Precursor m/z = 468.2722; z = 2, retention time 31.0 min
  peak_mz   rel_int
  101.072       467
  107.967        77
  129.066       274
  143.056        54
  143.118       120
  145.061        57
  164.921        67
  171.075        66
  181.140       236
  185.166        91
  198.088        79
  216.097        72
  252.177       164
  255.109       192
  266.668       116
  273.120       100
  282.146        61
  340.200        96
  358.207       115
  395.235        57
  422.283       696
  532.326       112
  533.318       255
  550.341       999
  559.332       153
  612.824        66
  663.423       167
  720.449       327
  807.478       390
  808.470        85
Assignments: 101.072 (a2) | 129.066 (b2) | 145.061 (SG internal) | 181.140 (y1) | 198.088 (b3-H2O) | 216.097 (b3) | 252.177 (y2) | 255.109 (b4-H2O) | 273.120 (b4) | 395.235 (y8-H2O++) | 422.283 (y4) | 533.318 (y5-NH3) | 550.341 (y5) | 663.423 (y6) | 720.449 (y7) | 807.478 (y8)
Possible sequences:
#1 GASGIQGLAR[Label:13C(6)] (prob. 99%)
Mods: a heavy SILAC label on R10
Precursor mass error: +0.7 ppm
Explained intensity: 78%
Backbone bonds with an ion: 7 of 9
Protein: Calcyphosin (CAPS, Q13938)
Taxon: Homo sapiens
Order not fixed by the main ion series: G1-A2, G7-L8

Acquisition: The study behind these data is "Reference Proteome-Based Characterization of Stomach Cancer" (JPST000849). Source species: Homo sapiens. Sample details: strain: SNU-5; material: cells; health: stomach cancer; fraction: fraction 7. The protease here was trypsin. Spectra were acquired by HCD fragmentation; the instrument was Q Exactive.